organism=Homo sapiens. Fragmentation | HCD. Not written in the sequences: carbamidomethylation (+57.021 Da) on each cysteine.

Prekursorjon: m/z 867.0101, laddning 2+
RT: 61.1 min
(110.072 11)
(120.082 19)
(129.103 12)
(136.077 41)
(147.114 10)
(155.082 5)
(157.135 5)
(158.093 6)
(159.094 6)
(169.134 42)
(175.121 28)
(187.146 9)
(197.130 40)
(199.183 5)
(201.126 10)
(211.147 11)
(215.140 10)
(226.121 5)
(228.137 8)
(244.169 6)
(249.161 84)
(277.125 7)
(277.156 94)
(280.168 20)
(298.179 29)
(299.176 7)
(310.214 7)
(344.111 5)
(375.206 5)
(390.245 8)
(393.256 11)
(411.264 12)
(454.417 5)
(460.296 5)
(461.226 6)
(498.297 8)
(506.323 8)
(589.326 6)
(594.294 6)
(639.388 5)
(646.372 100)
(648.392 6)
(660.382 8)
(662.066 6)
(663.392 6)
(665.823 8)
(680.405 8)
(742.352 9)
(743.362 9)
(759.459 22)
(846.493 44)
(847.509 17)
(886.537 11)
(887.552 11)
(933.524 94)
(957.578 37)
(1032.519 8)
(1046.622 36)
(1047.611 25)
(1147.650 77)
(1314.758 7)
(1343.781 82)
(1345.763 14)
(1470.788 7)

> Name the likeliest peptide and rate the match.
1. LYLPVTLSSIPVFQR: 0.99

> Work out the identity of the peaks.
120.082  imm. F
136.077  imm. Y
158.093  y1-NH3
169.134  internal PV-CO
175.121  y1
187.146  internal TL-CO
197.130  internal PV
201.126  internal VT
211.147  internal LP
215.140  internal TL
249.161  a2
277.156  b2
280.168  internal PVT-H2O
298.179  internal PVT
310.214  internal LPV
375.206  internal VFQ
390.245  b3
411.264  internal LPVT
498.297  internal PVTLS
646.372  y5
663.392  y12-H2O 2+
759.459  y6
846.493  y7
933.524  y8
1046.622  y9
1147.650  y10
1343.781  y12

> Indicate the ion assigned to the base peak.
The m/z 646.372 peak is y5, meaning the last 5 residues (PVFQR), charge 1+.